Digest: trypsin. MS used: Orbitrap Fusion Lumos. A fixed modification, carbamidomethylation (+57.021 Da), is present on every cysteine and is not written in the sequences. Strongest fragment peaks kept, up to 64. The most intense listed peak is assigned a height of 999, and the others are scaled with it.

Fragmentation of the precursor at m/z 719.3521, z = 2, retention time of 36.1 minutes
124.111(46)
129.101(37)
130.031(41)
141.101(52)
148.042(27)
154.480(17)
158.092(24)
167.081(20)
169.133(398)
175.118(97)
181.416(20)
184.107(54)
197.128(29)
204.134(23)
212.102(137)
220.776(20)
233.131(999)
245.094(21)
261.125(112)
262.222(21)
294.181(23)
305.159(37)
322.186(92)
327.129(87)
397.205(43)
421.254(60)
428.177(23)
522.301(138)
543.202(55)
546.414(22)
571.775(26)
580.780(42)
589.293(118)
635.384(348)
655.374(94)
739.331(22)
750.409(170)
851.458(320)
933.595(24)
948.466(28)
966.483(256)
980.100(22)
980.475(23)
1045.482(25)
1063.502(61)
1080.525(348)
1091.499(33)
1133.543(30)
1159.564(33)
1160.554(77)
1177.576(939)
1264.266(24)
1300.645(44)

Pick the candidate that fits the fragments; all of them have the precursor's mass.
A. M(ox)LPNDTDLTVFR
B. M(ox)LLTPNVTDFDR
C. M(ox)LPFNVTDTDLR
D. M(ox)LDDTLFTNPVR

Select A (M(ox)LPNDTDLTVFR). Matched ions (b and y): 12 for A, 4 for B, 5 for C and 4 for D.

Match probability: 99%
Assignments: 233.131 a2, 1177.576 y10, 635.384 y5, 1080.525 y9, 851.458 y7, 966.483 y8, 750.409 y6, 522.301 y4, 212.102 int(PN), 589.293 y10++, 261.125 b2, 175.118 y1, 322.186 y2, 327.129 int(PND), 1160.554 y10-NH3, 1063.502 y9-NH3, 421.254 y3, 543.202 int(PNDTD), 184.107 int(PN-CO), 580.780 y10-NH3++, 305.159 y2-NH3, 1159.564 y10-H2O, 197.128 b2-CH4SO, 948.466 y8-H2O, 158.092 y1-NH3, 294.181 b3-CH4SO, 428.177 int(PNDT)